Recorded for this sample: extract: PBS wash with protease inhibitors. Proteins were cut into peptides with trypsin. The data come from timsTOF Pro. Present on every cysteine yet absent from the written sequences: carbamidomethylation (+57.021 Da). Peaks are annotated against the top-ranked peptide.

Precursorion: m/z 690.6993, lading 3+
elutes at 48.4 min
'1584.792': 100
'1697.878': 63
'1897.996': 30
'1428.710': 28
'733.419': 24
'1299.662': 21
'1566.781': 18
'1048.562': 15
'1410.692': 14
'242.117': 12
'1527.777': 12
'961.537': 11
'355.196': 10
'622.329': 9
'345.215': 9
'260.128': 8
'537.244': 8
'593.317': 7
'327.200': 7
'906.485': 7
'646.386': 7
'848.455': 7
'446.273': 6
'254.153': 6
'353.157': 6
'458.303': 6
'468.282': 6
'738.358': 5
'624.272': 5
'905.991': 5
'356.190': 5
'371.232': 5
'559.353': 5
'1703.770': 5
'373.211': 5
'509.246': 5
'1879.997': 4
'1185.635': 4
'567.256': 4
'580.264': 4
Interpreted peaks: 446.27 y(4), 559.35 y(5) +L, 646.39 y(6) +S, 733.42 y(7) +S, 848.46 y(8) +D, 961.54 y(9) +I, 1048.56 y(10) +S, 1185.64 y(11) +H, 593.32 y(11)²⁺, 1299.66 y(13) +GG, 1428.71 y(14) +E, 1527.78 y(15) +V, 1584.79 y(16) +G, 1697.88 y(17) +I, 905.99 y(18)²⁺ +L, 1898.00 y(19) +S, 260.13 b(3) +TAS, 373.21 b(4) +L, 1410.69 y(14)-H2O, 1566.78 y(16)-H2O, 1880.00 y(19)-H2O, 242.12 b(3)-H2O, 355.20 b(4)-H2O, 468.28 b(5)-H2O, 345.22 a(4), 371.23 SLIG internal, 906.49 y(18)²⁺+i
Assignment: TASLIGVEGGHSIDSSLGTLR
Estimated probability: 0.50
Also possible: TASLIGVEGGHSLDSSLGTLR, 0.50
Neutral mass: 2069.076 Da